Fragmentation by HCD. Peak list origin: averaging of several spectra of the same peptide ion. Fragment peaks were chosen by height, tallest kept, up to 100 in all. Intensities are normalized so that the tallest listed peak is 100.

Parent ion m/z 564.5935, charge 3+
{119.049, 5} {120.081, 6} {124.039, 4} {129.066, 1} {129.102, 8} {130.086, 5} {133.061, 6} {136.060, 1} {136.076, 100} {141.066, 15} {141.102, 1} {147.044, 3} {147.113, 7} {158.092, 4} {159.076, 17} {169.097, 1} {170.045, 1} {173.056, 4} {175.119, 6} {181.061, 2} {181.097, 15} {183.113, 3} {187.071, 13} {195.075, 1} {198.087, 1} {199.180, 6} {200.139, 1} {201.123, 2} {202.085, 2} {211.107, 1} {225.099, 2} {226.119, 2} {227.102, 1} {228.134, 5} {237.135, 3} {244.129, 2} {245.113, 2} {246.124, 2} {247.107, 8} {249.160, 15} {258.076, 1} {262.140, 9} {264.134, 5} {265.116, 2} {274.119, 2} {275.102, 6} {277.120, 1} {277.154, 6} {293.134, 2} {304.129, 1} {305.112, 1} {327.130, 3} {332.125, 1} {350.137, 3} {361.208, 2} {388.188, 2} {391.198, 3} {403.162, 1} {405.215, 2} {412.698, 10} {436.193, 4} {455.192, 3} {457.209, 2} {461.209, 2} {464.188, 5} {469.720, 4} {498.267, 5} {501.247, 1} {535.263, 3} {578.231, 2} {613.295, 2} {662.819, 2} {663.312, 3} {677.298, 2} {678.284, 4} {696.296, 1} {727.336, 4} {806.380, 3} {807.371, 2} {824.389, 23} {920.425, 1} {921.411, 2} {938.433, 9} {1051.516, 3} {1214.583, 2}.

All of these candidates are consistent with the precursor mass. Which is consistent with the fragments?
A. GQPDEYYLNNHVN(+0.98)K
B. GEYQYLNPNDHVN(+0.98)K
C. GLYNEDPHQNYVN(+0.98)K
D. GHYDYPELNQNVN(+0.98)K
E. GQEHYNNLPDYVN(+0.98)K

Pick B, GEYQYLNPNDHVN(+0.98)K.

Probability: 99%
Annotation:
136.08 Imm-Y
824.39 y7
159.08 a2
249.16 internal YL-CO
187.07 b2
412.70 y7^2
262.14 y2
938.43 y8
129.10 y1-H2O
147.11 y1
277.15 internal YL
464.19 internal PNDH
498.27 y4
228.13 internal LN
130.09 y1-NH3
678.28 internal PNDHVN(+0.98)
469.72 y8^2
727.34 y6
455.19 internal YQY
237.14 internal HV
1051.52 y9
663.31 y11-NH3^2
327.13 internal PND
350.14 b3
806.38 y7-H2O
391.20 internal YLN
613.30 y5
662.82 y11-H2O^2
1214.58 y10
921.41 y8-NH3
361.21 y3
807.37 y7-H2O+i
461.21 y8-NH3^2
244.13 y2-H2O
245.11 y2-NH3
405.22 internal QYL
332.13 b3-H2O
920.43 y8-H2O
200.14 internal LN-CO